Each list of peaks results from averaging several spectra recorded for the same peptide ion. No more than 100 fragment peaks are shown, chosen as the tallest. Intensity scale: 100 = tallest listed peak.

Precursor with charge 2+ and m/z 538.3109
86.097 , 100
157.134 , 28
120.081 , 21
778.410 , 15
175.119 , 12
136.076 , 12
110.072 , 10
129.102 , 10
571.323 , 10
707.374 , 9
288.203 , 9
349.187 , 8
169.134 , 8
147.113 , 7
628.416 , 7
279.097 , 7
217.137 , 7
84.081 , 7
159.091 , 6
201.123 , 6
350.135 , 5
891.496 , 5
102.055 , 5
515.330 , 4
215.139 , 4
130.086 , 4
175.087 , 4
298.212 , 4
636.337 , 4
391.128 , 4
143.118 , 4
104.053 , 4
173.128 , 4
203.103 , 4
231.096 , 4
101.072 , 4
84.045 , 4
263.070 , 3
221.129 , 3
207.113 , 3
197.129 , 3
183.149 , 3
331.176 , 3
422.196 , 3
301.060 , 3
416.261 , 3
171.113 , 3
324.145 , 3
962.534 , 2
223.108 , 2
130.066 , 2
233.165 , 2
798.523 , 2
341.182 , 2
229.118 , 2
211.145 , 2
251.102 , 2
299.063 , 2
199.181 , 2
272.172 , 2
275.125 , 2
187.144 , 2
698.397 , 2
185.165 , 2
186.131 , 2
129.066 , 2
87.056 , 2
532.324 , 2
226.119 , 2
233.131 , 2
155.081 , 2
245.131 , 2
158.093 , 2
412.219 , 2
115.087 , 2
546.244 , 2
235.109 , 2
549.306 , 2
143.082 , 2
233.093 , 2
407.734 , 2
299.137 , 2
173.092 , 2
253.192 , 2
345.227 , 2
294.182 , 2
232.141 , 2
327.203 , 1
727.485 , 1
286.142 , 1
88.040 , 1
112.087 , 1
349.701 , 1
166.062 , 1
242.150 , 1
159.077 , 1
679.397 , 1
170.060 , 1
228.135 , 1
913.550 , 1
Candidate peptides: {"LAIAASSLW(ox)K": "99%"}
PTMs: oxidation on W9; Formula: C50H82N12O14; Source protein: Periplasmic oligopeptide-binding protein OppA (oppA, P23843); Location: 400-409; Protein's organism: Escherichia coli; Residues whose order the peaks leave open: S7-L8
Ion assignments: 84.081 (imm. K-17), 86.097 (imm. L/I), 129.102 (y1-18), 130.086 (y1-17), 147.113 (y1), 157.134 (a2), 159.091 (imm. W), 298.212 (b3), 327.203 (internal AIAA), 331.176 (y2-18), 349.187 (y2), 549.306 (y4), 636.337 (y5), 707.374 (y6), 778.410 (y7), 891.496 (y8), 962.534 (y9)

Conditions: Species: Escherichia coli. Which fragmentation method? HCD.